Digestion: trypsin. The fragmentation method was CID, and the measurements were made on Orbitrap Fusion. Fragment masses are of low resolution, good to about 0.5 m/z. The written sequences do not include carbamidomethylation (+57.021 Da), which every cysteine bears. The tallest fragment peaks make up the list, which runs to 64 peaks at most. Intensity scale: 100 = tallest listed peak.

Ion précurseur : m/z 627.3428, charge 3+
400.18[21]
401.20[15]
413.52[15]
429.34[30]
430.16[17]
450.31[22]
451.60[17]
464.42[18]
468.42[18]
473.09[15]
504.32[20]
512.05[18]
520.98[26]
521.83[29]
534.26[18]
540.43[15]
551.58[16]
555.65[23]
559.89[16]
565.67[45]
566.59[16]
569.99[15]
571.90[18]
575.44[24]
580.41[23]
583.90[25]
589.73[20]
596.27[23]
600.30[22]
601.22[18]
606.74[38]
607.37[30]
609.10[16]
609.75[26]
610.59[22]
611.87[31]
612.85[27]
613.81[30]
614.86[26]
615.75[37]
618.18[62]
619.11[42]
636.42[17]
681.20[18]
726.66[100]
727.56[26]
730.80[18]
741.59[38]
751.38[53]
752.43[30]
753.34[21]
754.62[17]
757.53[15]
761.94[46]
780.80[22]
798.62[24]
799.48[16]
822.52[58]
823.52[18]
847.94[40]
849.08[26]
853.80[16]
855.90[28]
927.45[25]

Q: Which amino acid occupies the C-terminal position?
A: Arginine, R.

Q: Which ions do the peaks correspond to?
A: 450.31 [y3], 468.42 [y8^2], 512.05 [y9^2], 540.43 [y10^2], 565.67 [b11^2], 636.42 [y5], 751.38 [y6], 752.43 [y6 13C], 822.52 [y7], 823.52 [y7 13C], 853.80 [b16^2]

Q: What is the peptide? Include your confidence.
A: VMRPFVAGSIADADFKR (99%)

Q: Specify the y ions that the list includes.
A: y3, y5, y6, y7, y8, y9 and y10.

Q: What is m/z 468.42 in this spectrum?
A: m/z 468.42 is identified as y8^2, representing the last 8 residues (IADADFKR), charge 2+.

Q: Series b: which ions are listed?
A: b11 and b16.

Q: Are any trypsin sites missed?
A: Count: 1. Location: after K16.